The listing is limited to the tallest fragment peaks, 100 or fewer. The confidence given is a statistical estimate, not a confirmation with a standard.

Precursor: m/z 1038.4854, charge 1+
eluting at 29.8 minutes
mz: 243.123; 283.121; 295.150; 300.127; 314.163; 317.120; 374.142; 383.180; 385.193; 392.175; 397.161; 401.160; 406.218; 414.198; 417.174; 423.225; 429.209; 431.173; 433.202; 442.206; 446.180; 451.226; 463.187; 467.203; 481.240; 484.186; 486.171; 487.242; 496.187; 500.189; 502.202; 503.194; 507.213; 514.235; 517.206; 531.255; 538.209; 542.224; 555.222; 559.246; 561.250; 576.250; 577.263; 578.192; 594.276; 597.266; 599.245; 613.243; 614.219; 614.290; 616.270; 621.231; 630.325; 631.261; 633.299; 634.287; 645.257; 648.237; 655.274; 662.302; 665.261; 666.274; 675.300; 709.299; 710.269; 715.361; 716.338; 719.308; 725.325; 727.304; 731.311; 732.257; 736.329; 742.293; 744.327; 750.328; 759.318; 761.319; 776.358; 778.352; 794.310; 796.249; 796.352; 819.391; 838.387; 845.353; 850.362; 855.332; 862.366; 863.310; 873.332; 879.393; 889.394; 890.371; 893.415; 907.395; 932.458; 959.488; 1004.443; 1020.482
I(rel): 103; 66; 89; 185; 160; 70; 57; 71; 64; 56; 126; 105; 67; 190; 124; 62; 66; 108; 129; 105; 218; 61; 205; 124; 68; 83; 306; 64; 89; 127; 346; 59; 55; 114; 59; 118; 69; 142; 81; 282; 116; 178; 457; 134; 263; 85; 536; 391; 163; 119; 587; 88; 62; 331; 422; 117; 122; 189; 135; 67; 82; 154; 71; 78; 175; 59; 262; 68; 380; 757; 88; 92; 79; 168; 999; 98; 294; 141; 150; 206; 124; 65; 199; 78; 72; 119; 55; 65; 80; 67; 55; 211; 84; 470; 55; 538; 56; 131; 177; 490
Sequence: IEAMNGQYL - confident
PTMs: none | Formula: C45H71N11O15S | Error: -6.8 ppm | Explained intensity: 46% | Bonds covered: 7 of 8 | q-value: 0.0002 | Species: Homo sapiens | Neutral mass: 1037.478 Da | Order not fixed by the main ion series: I1-E2
Ion assignments:
- y3, 423.23
- y5, 594.28
- y6, 725.33
- y7, 796.35
- b2, 243.12
- b3, 314.16
- b5, 559.25
- b6, 616.27
- b7, 744.33
- b8, 907.40
- y5-NH3, 577.26
- b5-NH3, 542.22
- b6-NH3, 599.25
- b7-NH3, 727.30
- b8-H2O, 889.39
- b8-NH3, 890.37
- a5, 531.26
- a7, 716.34
- a8, 879.39
- prec-H2O, 1020.48
- internal NGQ, 300.13
- internal AMN, 317.12
- internal AMNG, 374.14
- internal MNGQ, 431.17
- internal NGQY, 463.19

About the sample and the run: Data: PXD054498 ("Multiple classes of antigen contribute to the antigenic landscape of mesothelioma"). The specimen is from Homo sapiens. Keep in mind that nobody digested this sample with a protease before measuring it. Spectra from Bruker Daltonics timsTOF series.